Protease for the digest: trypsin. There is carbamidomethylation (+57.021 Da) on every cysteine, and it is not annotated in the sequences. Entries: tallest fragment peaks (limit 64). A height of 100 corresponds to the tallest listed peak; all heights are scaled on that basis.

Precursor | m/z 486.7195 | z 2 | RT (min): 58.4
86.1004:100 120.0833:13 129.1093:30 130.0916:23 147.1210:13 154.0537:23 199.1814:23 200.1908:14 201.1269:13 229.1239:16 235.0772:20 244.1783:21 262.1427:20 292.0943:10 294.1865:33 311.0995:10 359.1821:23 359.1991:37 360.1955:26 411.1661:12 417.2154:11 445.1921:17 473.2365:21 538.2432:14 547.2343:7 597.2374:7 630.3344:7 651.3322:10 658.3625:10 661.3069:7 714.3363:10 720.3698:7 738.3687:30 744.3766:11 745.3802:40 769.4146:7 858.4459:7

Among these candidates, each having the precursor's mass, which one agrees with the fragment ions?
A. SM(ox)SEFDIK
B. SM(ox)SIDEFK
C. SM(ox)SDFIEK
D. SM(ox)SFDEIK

B; SM(ox)SIDEFK.

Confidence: high
Peak annotations: 120.0833 = immonium F, 235.0772 = b2, 294.1865 = y2, 538.2432 = y4, 651.3322 = y5, 720.3698 = y6-H2O, 738.3687 = y6